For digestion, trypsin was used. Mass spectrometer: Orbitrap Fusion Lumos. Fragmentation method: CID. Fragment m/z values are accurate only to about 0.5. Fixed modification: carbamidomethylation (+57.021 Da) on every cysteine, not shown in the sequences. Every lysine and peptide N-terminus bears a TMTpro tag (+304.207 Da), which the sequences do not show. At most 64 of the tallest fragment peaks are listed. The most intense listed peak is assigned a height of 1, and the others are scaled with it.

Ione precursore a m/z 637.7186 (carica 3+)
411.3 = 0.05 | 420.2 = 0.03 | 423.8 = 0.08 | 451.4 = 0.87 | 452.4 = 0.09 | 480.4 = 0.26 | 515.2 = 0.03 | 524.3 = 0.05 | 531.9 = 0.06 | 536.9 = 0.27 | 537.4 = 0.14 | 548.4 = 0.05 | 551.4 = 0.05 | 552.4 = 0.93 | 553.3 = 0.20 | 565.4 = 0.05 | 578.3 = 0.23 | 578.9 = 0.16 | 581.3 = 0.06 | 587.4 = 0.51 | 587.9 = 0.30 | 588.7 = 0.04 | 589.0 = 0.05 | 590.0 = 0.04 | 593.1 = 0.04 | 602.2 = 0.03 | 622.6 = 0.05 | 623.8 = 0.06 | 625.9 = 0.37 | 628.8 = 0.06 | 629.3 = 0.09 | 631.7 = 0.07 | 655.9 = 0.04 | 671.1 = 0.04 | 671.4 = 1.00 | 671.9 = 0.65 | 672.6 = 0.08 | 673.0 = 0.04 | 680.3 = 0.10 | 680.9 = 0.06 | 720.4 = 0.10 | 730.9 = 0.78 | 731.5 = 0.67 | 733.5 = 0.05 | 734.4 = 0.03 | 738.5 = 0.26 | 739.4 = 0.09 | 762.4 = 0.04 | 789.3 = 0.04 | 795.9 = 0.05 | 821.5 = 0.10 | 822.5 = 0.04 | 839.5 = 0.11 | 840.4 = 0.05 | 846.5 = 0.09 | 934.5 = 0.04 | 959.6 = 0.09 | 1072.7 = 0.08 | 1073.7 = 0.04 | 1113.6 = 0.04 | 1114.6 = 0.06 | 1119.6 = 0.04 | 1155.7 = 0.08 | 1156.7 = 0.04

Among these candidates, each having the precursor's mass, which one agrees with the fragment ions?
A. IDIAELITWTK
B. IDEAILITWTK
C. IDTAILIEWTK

B; IDEAILITWTK.

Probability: 99%
Peak labels: b(5)(2+) at 423.8, y(1) at 451.4, y(1) iso1 at 452.4, b(6)(2+) at 480.4, b(7)(2+) at 536.9, y(2) at 552.4, y(2) iso1 at 553.3, b(8)-H2O(2+) at 578.3, b(8)(2+) at 587.4, y(8)(2+) at 625.9, b(9)-H2O(2+) at 671.4, b(9)(2+) at 680.3, y(3)-H2O at 720.4, b(10)(2+) at 730.9, b(4) at 733.5, y(3) at 738.5, y(3) iso1 at 739.4, y(4)-H2O at 821.5, y(4) at 839.5, y(4) iso1 at 840.4, b(5) at 846.5, b(6) at 959.6, b(7) at 1072.7, b(7) iso1 at 1073.7, b(8)-H2O at 1155.7, b(8)-H2O iso1 at 1156.7